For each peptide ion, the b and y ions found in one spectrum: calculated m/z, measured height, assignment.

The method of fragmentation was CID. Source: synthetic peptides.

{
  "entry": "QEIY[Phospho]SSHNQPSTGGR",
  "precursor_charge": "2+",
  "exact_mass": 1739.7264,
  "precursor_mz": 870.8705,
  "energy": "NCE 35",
  "mz_values": [289.162, 371.193, 390.210, 477.242, 520.747, 574.294, 584.227, 614.222, 685.778, 701.254, 702.353, 742.320, 783.815, 788.286, 806.841, 816.396, 925.345, 953.455, 1039.388, 1040.487, 1127.519, 1167.447, 1264.499, 1351.531, 1370.548, 1566.622],
  "intensity_values": [20, 30, 30, 50, 10, 1000, 10, 40, 130, 30, 170, 20, 10, 30, 40, 240, 140, 120, 190, 220, 160, 650, 20, 20, 30, 20],
  "label": ["y3", "b3", "y4", "y5", "y10++", "y6", "b9++", "b4", "y12++", "b5", "y7", "y13++", "b14++", "b6", "y14++", "y8", "b7", "y9", "b8", "y10", "y11", "b9", "b10", "b11", "y12", "b14"]
}

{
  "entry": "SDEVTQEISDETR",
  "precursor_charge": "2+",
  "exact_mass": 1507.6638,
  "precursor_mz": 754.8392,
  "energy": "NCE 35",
  "mz_values": [276.167, 332.109, 405.209, 431.177, 489.230, 520.236, 532.225, 539.754, 589.288, 607.268, 653.810, 660.284, 720.352, 789.326, 849.395, 902.410, 977.453, 989.442, 1078.501, 1104.469, 1177.570, 1233.512, 1306.612, 1334.559],
  "intensity_values": [80, 140, 90, 180, 10, 330, 110, 20, 70, 1000, 130, 140, 480, 240, 530, 510, 360, 210, 820, 70, 110, 100, 10, 80],
  "label": ["y2", "b3", "y3", "b4", "y8++", "y4", "b5", "y9++", "y10++", "y5", "y11++", "b6", "y6", "b7", "y7", "b8", "y8", "b9", "y9", "b10", "y10", "b11", "y11", "b12"]
}

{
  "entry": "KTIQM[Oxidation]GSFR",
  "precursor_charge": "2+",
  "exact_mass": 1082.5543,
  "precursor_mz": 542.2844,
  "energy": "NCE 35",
  "mz_values": [175.119, 322.187, 343.234, 371.171, 409.219, 427.713, 466.241, 471.293, 478.237, 613.276, 741.335, 762.381, 854.419, 909.450, 955.467],
  "intensity_values": [62, 62, 125, 62, 125, 62, 312, 62, 125, 250, 375, 62, 562, 125, 1000],
  "label": ["y1", "y2", "b3", "y6++", "y3", "y7++", "y4", "b4", "y8++", "y5", "y6", "b7", "y7", "b8", "y8"]
}

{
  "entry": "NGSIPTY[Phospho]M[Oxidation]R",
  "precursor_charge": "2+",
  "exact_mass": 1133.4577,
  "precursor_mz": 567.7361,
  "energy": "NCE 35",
  "mz_values": [172.072, 259.104, 372.188, 382.146, 438.688, 482.204, 510.715, 666.232, 763.284, 876.369],
  "intensity_values": [10, 50, 80, 150, 70, 30, 50, 20, 1000, 70],
  "label": ["b2", "b3", "b4", "y5++", "y6++", "y7++", "y8++", "y4", "y5", "y6"]
}

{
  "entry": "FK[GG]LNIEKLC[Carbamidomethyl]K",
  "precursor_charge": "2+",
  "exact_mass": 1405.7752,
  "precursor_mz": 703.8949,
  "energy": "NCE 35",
  "mz_values": [307.143, 339.186, 390.214, 395.728, 420.228, 430.237, 452.750, 494.285, 503.298, 509.292, 548.323, 550.827, 617.341, 630.361, 630.842, 677.365, 730.425, 790.449, 859.467, 904.492, 987.562, 1017.576, 1100.646, 1259.714, 1260.677],
  "intensity_values": [220, 20, 320, 20, 190, 30, 40, 90, 350, 10, 260, 50, 190, 490, 180, 710, 160, 190, 230, 480, 100, 1000, 230, 40, 170],
  "label": ["y2", "y5++", "b2", "y6++", "y3", "b6++", "y7++", "b7++", "b3", "y8++", "y4", "b8++", "b4", "y9++", "b9++", "y5", "b5", "y6", "b6", "y7", "b7", "y8", "b8", "y9", "b9"]
}

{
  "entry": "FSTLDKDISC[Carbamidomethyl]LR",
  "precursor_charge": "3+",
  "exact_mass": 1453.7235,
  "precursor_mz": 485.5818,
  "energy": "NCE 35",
  "mz_values": [235.108, 268.136, 288.203, 404.198, 448.234, 449.239, 460.740, 504.256, 535.266, 560.295, 610.819, 648.350, 654.335, 692.361, 807.388],
  "intensity_values": [151, 57, 38, 38, 94, 38, 57, 151, 321, 189, 1000, 19, 226, 19, 76],
  "label": ["b2", "y4++", "y2", "b7++", "y3", "b4", "b8++", "b9++", "y4", "y9++", "y10++", "y5", "y11++", "b6", "b7"]
}